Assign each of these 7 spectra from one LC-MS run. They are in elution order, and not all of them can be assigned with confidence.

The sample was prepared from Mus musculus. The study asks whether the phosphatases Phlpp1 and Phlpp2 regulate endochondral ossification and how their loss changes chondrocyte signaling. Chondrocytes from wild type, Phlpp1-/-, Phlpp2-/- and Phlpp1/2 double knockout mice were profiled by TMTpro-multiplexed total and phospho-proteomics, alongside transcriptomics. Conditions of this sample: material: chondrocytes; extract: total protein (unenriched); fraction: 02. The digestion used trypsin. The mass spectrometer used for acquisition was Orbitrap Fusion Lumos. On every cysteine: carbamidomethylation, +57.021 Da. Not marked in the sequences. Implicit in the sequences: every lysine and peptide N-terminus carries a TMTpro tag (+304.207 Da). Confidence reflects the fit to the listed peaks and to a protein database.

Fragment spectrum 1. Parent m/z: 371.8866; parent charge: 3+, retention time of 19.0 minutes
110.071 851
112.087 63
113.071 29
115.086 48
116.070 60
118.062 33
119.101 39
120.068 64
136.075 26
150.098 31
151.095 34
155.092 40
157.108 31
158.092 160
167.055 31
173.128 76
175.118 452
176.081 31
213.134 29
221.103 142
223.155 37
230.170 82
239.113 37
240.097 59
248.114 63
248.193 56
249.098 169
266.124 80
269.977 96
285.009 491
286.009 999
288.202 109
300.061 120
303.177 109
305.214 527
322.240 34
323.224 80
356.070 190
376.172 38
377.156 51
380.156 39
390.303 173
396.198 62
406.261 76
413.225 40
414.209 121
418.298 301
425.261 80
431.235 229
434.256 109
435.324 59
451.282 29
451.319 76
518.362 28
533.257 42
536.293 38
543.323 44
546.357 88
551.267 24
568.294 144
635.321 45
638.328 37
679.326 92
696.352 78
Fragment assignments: none made
Candidates, best first: no confident match

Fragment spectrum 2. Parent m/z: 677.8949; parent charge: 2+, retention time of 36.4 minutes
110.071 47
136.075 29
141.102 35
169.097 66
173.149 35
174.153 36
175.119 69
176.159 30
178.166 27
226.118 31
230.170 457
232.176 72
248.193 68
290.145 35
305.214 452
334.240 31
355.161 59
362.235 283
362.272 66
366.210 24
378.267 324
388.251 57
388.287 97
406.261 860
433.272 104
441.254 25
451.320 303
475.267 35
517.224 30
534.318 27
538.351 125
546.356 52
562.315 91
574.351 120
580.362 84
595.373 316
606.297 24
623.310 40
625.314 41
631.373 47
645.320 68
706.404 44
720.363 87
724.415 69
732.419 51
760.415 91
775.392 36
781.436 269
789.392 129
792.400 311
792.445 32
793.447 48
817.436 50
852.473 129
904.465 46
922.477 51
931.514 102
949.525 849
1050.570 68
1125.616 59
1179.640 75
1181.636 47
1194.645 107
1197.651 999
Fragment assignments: none made
Candidates, best first: none found

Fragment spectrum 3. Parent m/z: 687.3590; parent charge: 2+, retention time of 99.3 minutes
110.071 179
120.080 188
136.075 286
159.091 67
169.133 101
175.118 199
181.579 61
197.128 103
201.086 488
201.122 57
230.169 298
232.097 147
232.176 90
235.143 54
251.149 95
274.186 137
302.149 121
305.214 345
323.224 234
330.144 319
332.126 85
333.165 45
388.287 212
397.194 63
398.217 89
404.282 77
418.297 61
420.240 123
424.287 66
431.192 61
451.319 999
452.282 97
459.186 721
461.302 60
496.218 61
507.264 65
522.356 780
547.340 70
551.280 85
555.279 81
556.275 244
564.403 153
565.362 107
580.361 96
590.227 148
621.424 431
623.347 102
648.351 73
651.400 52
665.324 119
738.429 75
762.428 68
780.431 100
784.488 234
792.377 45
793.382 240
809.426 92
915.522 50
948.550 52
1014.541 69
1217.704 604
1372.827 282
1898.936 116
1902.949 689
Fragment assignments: none made
Candidates, best first: no reliable match

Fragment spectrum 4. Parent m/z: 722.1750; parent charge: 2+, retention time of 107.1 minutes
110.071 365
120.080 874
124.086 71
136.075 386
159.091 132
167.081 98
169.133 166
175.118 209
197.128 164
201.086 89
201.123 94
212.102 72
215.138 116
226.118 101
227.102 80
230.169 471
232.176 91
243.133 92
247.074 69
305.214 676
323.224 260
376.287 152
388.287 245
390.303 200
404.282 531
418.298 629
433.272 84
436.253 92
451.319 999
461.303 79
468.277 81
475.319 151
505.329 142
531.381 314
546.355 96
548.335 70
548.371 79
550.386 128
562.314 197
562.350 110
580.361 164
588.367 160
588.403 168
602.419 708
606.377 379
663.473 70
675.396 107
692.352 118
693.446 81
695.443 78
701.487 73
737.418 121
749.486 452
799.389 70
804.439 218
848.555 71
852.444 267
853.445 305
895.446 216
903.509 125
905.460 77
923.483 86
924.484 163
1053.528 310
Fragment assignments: none made
Candidates, best first: no confident match

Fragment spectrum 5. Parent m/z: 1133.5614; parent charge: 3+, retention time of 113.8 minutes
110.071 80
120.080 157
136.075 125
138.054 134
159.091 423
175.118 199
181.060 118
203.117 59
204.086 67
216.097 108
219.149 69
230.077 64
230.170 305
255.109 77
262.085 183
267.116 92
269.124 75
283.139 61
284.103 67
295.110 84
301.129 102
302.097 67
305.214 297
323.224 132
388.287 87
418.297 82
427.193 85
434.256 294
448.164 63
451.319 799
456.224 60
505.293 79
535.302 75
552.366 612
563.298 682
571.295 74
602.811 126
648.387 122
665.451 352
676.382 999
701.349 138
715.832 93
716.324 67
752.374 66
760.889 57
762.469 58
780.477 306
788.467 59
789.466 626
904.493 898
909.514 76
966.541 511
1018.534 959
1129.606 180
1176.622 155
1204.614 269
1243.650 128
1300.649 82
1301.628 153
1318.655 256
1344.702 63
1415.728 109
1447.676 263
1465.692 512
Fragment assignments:
imm F 120.080
imm Y 136.075
imm W 159.091
internal SQ 216.097
internal DN 230.077
internal NM[Oxidation] 262.085
internal M[Oxidation]F-CO 267.116
internal M[Oxidation]F 295.110
internal NW 301.129
internal GED 302.097
cleaved tag 305.214
b_1 434.256
internal WNM[Oxidation] 448.164
y_1 451.319
a_2 535.302
y_2 552.366
b_2 563.298
a_3 648.387
y_3 665.451
b_3 676.382
y_4-H2O 762.469
y_4 780.477
b_4 789.466
b_5 904.493
y_5 909.514
y_6 966.541
b_6 1018.534
y_7 1129.606
a_7 1176.622
b_7 1204.614
y_8 1243.650
b_8-H2O 1300.649
b_8-NH3 1301.628
b_8 1318.655
y_9 1344.702
y_10 1415.728
b_9-H2O 1447.676
b_9 1465.692
Candidates, best first:
* EEILDNWNM[Oxidation]FVGSQATNYGEDLTK (99%)
Formula: C137[13C]14H230N32[15N]4O50S
Calculated monoisotopic mass: 3397.6633 Da
Explained intensity: 82%
Protein: Reticulocalbin-1 (Rcn1, Q05186)

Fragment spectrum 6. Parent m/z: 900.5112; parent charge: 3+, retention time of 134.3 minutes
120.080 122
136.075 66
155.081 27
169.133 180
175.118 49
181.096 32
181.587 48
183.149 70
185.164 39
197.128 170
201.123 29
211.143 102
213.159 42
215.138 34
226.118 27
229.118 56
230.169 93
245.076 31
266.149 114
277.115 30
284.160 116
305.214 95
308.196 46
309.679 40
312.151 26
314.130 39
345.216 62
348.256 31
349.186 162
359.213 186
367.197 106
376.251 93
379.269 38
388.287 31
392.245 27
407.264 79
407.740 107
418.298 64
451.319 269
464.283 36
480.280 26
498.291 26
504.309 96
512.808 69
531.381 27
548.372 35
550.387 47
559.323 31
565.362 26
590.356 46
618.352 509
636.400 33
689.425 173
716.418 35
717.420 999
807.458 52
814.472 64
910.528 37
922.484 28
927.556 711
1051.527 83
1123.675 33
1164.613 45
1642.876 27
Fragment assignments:
imm F 120.080
cleaved tag 305.214
y_1 451.319
y_2 565.362
y_3 636.400
b_4 807.458
b_5 922.484
b_6 1051.527
b_7 1164.613
Candidates, best first:
* M[Oxidation]LLEDELQDAVLLLFANK (90%)
Formula: C110[13C]14H205N23[15N]4O36S
Calculated monoisotopic mass: 2698.5112 Da
Explained intensity: 12%
Protein: ADP-ribosylation factor 4 (Arf4, P61750)

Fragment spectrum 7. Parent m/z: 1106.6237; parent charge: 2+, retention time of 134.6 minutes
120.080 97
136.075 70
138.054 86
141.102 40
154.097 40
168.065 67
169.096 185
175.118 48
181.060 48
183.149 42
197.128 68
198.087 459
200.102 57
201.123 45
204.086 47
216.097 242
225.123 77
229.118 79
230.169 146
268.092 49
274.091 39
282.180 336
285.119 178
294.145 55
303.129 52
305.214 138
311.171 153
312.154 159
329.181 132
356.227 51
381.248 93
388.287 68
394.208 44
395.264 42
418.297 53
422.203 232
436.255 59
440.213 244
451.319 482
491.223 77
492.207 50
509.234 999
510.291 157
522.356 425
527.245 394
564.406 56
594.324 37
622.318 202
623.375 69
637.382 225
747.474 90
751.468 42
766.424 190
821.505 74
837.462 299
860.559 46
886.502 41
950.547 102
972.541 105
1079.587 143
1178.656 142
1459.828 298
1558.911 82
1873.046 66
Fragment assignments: none made
Candidates, best first: unidentified